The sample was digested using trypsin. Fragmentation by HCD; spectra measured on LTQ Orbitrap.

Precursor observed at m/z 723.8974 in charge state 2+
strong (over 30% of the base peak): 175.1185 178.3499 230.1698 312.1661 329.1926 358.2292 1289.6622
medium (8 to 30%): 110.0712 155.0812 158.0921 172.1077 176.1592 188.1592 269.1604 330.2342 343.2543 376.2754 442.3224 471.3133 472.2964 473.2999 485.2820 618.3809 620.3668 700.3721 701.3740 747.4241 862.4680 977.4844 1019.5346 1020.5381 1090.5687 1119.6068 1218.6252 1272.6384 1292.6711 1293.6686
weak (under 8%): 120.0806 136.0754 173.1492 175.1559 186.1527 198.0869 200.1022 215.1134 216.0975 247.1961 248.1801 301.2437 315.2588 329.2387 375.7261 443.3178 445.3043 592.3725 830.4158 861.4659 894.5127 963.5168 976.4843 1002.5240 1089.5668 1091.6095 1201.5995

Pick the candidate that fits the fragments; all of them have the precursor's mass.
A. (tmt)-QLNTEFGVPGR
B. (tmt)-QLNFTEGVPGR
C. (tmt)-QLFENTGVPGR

(tmt)-QLFENTGVPGR (C).

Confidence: 99%
What each peak is:
175.1185  y(1)
329.1926  y(3)
485.2820  y(5)
700.3721  y(7)
976.4843  y(9)
1089.5668  y(10)
358.2292  b(1)
471.3133  b(2)
618.3809  b(3)
747.4241  b(4)
861.4659  b(5)
1019.5346  b(7)
158.0921  y(1)-NH3
215.1134  y(2)-NH3
312.1661  y(3)-NH3
330.2342  a(1)
443.3178  a(2)
120.0806  F immonium
230.1698  whole tag